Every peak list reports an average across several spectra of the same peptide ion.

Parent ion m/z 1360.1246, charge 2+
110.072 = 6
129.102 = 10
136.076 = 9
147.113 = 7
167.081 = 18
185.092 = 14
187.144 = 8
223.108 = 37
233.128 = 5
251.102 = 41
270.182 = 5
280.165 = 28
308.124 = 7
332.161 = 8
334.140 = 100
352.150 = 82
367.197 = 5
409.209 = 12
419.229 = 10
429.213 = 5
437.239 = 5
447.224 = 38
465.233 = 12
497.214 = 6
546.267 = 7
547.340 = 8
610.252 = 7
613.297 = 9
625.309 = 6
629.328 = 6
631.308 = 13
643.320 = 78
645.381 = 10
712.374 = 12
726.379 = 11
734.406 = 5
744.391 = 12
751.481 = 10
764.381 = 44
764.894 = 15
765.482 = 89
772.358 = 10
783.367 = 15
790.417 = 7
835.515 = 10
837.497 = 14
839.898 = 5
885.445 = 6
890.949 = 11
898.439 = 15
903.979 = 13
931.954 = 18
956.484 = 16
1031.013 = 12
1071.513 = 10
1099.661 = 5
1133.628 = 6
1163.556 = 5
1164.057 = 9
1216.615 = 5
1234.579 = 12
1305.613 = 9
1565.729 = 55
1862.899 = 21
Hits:
#1 MNM[Oxidation]SYTLPSLPYAYDALEPHFDK (0.80)
#2 M[Oxidation]NMSYTLPSLPYAYDALEPHFDK (0.20)
The doubt is over which residue is modified.
Annotated peaks (first sequence):
110.072 imm. H
129.102 y1-H2O
136.076 imm. Y
147.113 y1
332.161 PYA internal
334.140 SYT-H2O internal
352.150 SYT internal
409.209 y3
465.233 SYTL internal
497.214 PHFD internal
546.267 y4
610.252 PYAYD internal
625.309 y5-H2O
629.328 PSLPYA internal
643.320 y5
772.358 y6
783.367 y13++
885.445 y7
931.954 y16++
956.484 y8
1071.513 y9
1164.057 y20++
1234.579 y10
1305.613 y11
1565.729 y13
1862.899 y16

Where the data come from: The sample was prepared from Escherichia coli. Fragmentation was carried out by HCD.